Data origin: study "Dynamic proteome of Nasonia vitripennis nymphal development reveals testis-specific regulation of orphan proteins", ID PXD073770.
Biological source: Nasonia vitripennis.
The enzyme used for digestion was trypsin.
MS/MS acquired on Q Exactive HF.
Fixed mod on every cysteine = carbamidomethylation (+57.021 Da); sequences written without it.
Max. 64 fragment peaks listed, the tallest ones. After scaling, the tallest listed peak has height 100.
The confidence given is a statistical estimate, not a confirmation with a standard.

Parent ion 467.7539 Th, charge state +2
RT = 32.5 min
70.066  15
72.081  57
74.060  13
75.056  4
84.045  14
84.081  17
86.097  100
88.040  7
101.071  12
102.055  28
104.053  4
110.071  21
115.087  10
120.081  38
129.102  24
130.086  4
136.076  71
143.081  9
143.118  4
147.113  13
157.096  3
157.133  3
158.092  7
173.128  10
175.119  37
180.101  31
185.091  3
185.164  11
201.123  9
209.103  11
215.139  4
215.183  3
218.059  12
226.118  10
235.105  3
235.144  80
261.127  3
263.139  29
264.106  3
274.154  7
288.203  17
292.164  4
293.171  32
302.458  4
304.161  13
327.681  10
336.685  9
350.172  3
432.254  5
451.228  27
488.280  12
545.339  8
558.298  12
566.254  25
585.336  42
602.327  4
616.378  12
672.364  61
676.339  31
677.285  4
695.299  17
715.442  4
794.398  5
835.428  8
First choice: VYSPAEIR
Posterior probability: 0.99
Monoisotopic mass: 933.4920 Da
Precursor error: +1.4 ppm
Share of listed intensity explained: 57%
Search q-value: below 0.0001
Source protein: Aminopeptidase N (A0A7M7QIJ2)
Observed mass: 933.493 Da
Residues the ladder does not order: A5-E6
Assigned peaks: 70.066 -> P immonium | 72.081 -> V immonium | 84.045 -> E-H2O immonium | 86.097 -> L/I immonium | 102.055 -> E immonium | 136.076 -> Y immonium | 157.096 -> internal-SP-CO | 158.092 -> y1-NH3 | 175.119 -> y1 | 185.091 -> internal-SP | 235.144 -> a2 | 263.139 -> b2 | 288.203 -> y2 | 293.171 -> y5²⁺ | 327.681 -> y6-H2O²⁺ | 336.685 -> y6²⁺ | 350.172 -> b3 | 488.280 -> y4 | 585.336 -> y5 | 672.364 -> y6 | 835.428 -> y7